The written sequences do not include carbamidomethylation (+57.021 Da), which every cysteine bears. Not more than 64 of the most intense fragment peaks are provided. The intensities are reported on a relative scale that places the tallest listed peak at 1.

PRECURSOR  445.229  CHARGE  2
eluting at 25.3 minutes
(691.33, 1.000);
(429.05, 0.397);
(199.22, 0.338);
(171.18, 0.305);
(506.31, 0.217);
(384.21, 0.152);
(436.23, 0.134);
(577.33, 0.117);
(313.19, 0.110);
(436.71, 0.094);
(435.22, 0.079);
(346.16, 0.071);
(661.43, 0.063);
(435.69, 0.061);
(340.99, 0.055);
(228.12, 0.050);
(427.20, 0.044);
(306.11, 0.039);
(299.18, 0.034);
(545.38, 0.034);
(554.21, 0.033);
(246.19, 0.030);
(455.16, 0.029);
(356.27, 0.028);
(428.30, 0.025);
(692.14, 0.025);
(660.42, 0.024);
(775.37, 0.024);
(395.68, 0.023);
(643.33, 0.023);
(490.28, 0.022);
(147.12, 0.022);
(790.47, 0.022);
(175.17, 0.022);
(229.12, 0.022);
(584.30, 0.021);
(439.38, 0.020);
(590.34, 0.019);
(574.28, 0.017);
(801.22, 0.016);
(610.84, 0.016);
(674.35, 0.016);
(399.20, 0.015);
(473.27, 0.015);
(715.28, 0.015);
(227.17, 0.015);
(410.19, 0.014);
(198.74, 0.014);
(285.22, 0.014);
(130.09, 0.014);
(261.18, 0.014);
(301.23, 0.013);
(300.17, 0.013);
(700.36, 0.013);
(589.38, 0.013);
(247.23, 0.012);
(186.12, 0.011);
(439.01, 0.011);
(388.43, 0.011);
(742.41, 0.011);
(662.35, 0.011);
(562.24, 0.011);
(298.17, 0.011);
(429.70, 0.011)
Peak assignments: [(175.17, "y1 +R"), (306.11, "y2 +M"), (435.22, "y3 +E"), (506.31, "y4 +A"), (577.33, "y5 +A"), (691.33, "y6 +N"), (346.16, "y6^2"), (790.47, "y7 +V"), (395.68, "y7^2"), (199.22, "b2 +VV"), (313.19, "b3 +N"), (384.21, "b4 +A"), (455.16, "b5 +A"), (584.30, "b6 +E"), (171.18, "a2"), (356.27, "a4"), (436.23, "precursor-H2O^2"), (692.14, "y6 13C")]
Best candidate: VVNAAEMR
Confidence: 99%
Other contenders: none
Formula: C36H64N12O12S
Monoisotopic mass: 888.4487 Da
Explained intensity: 65%
Residues the ladder does not order: none

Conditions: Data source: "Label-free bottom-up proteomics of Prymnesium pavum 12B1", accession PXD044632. This sample is of Prymnesium parvum origin. The sample: strain: 12B1; material: lyophilized cell pellet; extract: tryptic peptides (urea/SDS lysate). The peptides come from proteins digested with trypsin. The instrument in this experiment was Orbitrap Fusion; ions were fragmented by CID. Fragment m/z values are accurate only to about 0.5.